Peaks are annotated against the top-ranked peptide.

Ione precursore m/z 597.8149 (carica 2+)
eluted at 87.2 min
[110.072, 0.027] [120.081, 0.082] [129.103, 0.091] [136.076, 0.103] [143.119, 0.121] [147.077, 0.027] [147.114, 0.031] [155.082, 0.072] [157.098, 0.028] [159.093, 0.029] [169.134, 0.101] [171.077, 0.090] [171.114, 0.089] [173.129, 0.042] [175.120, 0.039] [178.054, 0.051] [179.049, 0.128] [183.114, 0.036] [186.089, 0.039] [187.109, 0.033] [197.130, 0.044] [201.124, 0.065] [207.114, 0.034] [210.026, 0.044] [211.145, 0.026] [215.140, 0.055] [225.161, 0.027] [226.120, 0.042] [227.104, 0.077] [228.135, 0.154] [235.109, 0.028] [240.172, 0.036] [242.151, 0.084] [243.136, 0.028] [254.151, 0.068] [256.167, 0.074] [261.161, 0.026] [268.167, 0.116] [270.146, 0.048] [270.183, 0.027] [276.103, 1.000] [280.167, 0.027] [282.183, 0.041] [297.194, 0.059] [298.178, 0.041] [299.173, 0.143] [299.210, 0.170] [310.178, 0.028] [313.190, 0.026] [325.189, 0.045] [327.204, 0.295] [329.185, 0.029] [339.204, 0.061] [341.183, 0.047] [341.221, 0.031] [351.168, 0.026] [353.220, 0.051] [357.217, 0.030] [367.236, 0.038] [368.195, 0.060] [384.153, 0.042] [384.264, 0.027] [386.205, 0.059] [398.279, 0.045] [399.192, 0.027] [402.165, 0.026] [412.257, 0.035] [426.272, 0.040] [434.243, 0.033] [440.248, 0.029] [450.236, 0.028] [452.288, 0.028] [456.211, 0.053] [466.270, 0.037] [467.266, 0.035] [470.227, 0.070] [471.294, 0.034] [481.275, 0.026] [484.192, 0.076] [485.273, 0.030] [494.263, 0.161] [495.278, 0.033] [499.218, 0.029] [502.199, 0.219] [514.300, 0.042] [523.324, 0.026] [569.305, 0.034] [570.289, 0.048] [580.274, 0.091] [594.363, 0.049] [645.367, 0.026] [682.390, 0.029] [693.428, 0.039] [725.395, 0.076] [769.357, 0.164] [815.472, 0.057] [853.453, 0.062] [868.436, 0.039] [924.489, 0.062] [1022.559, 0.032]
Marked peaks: y(1) 179.049; y(2) 276.103; y(4) 502.199; y(7) 769.357; b(2) 171.114; b(3) 228.135; b(4) 327.204; b(5) 426.272; b(6) 523.324; b(8) 693.428; y(4)-H2O 484.192; a(2) 143.119; a(4) 299.210; a(5) 398.279; int. VPG 254.151; int. VGV 256.167; int. PGI 268.167; int. GVVP 353.220; int. VPGI 367.236; int. PGIPE 494.263
Peptide candidates:
1) AVGVVPGIPEPC[Carbamidomethyl], probability 99%
Elemental formula: C53H87N13O16S
Calculated monoisotopic mass: 1193.6114 Da
Precursor error: +3.2 ppm
Bond coverage: 8 of 11
Source protein: Bone morphogenetic protein 3 (BMP3, P12645)

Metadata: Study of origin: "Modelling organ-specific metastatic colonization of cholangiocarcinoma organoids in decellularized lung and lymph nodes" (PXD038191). Sample from Homo sapiens. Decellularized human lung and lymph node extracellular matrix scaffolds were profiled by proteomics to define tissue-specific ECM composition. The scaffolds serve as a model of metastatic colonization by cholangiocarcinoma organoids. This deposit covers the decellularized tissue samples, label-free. The sample: material: decellularized lung tissue. Proteolysis: trypsin. Spectra from Orbitrap Fusion Lumos, fragmentation method HCD.